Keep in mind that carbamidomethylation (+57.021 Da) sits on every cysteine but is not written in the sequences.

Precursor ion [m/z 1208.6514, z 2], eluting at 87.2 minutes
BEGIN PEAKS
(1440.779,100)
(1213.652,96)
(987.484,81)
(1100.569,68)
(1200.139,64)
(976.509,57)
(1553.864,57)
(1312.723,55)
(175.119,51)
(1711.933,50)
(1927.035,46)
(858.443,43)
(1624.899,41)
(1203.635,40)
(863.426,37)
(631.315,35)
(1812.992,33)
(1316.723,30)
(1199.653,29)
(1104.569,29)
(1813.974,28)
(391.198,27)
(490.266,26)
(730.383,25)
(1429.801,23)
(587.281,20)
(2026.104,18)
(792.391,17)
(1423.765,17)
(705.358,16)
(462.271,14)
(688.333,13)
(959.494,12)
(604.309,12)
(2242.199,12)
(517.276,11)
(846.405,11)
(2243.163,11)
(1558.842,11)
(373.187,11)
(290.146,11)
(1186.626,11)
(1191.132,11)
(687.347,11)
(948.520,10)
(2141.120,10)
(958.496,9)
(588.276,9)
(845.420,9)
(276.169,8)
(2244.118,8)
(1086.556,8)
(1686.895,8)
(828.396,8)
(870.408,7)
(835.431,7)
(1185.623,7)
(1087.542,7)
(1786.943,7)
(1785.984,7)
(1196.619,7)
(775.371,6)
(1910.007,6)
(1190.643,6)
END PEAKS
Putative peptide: KFDVNTSAIQVLIEQVNNLDR (99%)
Modified residues: none | Theoretical neutral mass: 2415.2758 Da | Bonds covered: 18 of 20 | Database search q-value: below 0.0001 | Protein match: Clathrin heavy chain (100114717, A0A7M7LK07) | Location: 1074-1094 | Residues whose order the peaks leave open: K1-F2, N18-L19
Explained peaks: 175.119 -> y1, 290.146 -> y2, 517.276 -> y4, 631.315 -> y5, 730.383 -> y6, 858.443 -> y7, 987.484 -> y8, 1100.569 -> y9, 1213.652 -> y10, 1312.723 -> y11, 1440.779 -> y12, 1553.864 -> y13, 1624.899 -> y14, 1711.933 -> y15, 1812.992 -> y16, 1927.035 -> y17, 2026.104 -> y18, 2141.120 -> y19, 276.169 -> b2, 391.198 -> b3, 490.266 -> b4, 604.309 -> b5, 705.358 -> b6, 792.391 -> b7, 863.426 -> b8, 976.509 -> b9, 1104.569 -> b10, 1203.635 -> b11, 1316.723 -> b12, 1429.801 -> b13, 1558.842 -> b14, 1686.895 -> b15, 1785.984 -> b16, 1196.619 -> y10-NH3, 1423.765 -> y12-NH3, 1910.007 -> y17-NH3, 373.187 -> b3-H2O, 587.281 -> b5-NH3, 687.347 -> b6-H2O, 688.333 -> b6-NH3, 845.420 -> b8-H2O, 846.405 -> b8-NH3, 958.496 -> b9-H2O, 1086.556 -> b10-H2O, 1087.542 -> b10-NH3, 1185.623 -> b11-H2O, 462.271 -> a4, 835.431 -> a8, 948.520 -> a9, 1200.139 -> prec-NH3 2+

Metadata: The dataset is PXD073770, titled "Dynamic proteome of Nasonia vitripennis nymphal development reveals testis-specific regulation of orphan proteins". The sample was obtained from Nasonia vitripennis. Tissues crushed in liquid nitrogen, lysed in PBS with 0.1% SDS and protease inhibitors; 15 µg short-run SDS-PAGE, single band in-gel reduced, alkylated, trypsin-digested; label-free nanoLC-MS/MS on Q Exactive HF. The protease here was trypsin. The measurements were made on Q Exactive HF.